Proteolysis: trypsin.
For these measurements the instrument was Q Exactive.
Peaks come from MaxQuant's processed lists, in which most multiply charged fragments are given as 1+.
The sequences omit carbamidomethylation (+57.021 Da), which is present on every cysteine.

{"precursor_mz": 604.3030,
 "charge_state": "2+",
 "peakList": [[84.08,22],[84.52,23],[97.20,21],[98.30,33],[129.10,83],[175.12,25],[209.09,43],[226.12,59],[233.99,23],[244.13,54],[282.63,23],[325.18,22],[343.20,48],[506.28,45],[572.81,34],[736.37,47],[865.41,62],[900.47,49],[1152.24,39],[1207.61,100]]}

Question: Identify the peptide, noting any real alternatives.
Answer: DKVETEM(ox)IAR
How sure: 99%
Other possibilities: none

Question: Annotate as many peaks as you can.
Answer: 84.08 = immonium K-NH3, 175.12 = y1, 226.12 = b2-H2O, 244.13 = b2, 325.18 = b3-H2O, 343.20 = b3, 506.28 = y4, 736.37 = y6, 865.41 = y7